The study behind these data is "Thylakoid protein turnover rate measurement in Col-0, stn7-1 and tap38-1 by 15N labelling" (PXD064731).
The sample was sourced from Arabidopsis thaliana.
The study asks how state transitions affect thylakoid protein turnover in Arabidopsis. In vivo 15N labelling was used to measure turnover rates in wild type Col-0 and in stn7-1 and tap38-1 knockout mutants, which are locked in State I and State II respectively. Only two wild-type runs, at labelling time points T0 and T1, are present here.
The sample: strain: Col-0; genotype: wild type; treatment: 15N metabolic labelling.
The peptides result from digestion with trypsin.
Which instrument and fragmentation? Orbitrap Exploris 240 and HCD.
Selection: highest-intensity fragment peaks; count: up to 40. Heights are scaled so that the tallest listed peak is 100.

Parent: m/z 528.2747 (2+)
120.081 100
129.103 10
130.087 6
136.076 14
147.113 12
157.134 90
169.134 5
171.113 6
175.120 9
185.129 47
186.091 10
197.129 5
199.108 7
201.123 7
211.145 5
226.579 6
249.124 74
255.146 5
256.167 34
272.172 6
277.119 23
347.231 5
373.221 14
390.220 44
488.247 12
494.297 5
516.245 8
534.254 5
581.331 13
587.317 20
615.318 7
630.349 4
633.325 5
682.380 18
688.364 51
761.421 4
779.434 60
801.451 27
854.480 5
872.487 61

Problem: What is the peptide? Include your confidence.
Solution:
1. FEPTSFTVK	secure, 99%

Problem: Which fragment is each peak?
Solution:
147.113 y1
347.231 y3
494.297 y4
581.331 y5
682.380 y6
779.434 y7
390.220 y7++
277.119 b2
129.103 y1-H2O
130.087 y1-NH3
761.421 y7-H2O
249.124 a2
171.113 int PT-CO
199.108 int PT
201.123 int TV
534.254 int PTSFT
633.325 int PTSFTV
120.081 imm F

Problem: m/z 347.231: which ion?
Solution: m/z 347.231 is identified as y3, representing the last 3 residues (TVK), charge 1+.